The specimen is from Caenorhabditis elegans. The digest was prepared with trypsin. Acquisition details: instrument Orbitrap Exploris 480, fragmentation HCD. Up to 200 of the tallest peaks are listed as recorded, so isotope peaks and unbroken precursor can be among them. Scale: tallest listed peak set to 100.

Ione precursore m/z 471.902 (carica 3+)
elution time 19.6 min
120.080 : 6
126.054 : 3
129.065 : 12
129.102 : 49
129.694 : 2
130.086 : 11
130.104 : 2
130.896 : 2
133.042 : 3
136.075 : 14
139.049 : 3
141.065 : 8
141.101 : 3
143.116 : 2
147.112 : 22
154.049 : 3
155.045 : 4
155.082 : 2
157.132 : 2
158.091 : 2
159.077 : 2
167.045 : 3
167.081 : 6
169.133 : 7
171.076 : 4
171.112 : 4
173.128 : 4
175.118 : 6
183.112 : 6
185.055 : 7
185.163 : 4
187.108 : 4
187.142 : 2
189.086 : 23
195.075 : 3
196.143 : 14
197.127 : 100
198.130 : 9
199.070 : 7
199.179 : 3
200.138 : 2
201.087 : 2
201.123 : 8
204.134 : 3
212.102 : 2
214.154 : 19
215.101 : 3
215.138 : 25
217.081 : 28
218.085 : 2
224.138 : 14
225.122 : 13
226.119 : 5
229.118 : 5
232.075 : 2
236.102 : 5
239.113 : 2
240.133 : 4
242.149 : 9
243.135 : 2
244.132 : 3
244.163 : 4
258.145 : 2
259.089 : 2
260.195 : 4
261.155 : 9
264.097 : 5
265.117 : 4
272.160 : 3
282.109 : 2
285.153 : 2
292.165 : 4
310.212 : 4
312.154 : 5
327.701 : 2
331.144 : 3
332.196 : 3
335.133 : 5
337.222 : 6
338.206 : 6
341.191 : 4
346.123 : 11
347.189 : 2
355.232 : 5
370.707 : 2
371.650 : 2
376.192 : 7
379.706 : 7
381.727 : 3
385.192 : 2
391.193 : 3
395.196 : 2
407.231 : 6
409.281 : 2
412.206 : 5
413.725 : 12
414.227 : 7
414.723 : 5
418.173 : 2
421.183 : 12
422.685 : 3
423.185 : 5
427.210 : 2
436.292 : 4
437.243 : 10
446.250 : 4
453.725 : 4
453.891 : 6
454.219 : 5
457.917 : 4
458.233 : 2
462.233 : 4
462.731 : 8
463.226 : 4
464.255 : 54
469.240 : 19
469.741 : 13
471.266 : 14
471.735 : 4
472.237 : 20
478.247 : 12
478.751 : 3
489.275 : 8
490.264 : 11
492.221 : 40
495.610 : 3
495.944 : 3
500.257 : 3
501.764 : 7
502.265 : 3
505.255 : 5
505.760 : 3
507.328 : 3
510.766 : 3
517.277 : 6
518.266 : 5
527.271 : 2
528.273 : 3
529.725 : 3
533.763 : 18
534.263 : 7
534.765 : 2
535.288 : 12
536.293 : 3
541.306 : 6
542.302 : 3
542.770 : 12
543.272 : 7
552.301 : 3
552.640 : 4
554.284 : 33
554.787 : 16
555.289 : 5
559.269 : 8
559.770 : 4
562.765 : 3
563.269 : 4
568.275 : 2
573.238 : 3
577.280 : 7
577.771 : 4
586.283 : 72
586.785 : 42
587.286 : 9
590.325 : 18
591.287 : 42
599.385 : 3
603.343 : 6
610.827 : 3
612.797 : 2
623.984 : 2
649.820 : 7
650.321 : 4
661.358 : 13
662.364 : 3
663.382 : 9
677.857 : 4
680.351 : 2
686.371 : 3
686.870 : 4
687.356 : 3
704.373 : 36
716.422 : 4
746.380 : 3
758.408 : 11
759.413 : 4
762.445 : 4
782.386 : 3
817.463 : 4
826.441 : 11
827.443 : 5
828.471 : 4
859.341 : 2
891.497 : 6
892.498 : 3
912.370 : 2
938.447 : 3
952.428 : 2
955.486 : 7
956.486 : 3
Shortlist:
1) ELSEEYKQM[+15.9949]LK, very strong, 99%
Mods: oxidation on M9
Formula: C61H100N14O22S
Share of listed intensity explained: 35%
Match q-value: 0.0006
Protein match: Vitellogenin-1 (vit-1, P55155)
Ion assignments: y1 at 147.112 | y2 at 260.195 | y3 at 407.231 | y4 at 535.288 | y5 at 663.382 | y5(2+) at 332.196 | y6 at 826.441 | y6(2+) at 413.725 | y7 at 955.486 | y7(2+) at 478.247 | y8(2+) at 542.770 | y9(2+) at 586.283 | y9(3+) at 391.193 | b2 at 243.135 | y1-H2O at 129.102 | y1-NH3 at 130.086 | y4-H2O at 517.277 | y4-NH3 at 518.266 | y5-CH4SO at 599.385 | y6-CH4SO at 762.445 | y6-CH4SO(2+) at 381.727 | y7-CH4SO(2+) at 446.250 | y7-H2O(2+) at 469.240 | y8-CH4SO(2+) at 510.766 | y8-H2O(2+) at 533.763 | y9-CH4SO(2+) at 554.284 | y9-H2O(2+) at 577.280 | y9-NH3(2+) at 577.771 | b2-H2O at 225.122 | b3-H2O at 312.154 | a2 at 215.138 | internal SEE at 346.123 | Y immonium at 136.075 | y1-H2O isotope at 130.104 | y6(2+) isotope at 414.227 | y7-H2O(2+) isotope at 469.741 | y7(2+) isotope at 478.751 | y8-H2O(2+) isotope at 534.263 | y8-H2O(2+) 2nd isotope at 534.765 | y4 isotope at 536.293 | y8(2+) isotope at 543.272 | y9-CH4SO(2+) isotope at 554.787 | y9-CH4SO(2+) 2nd isotope at 555.289 | y9(2+) isotope at 586.785 | y9(2+) 2nd isotope at 587.286 | y6 isotope at 827.443 | y7 isotope at 956.486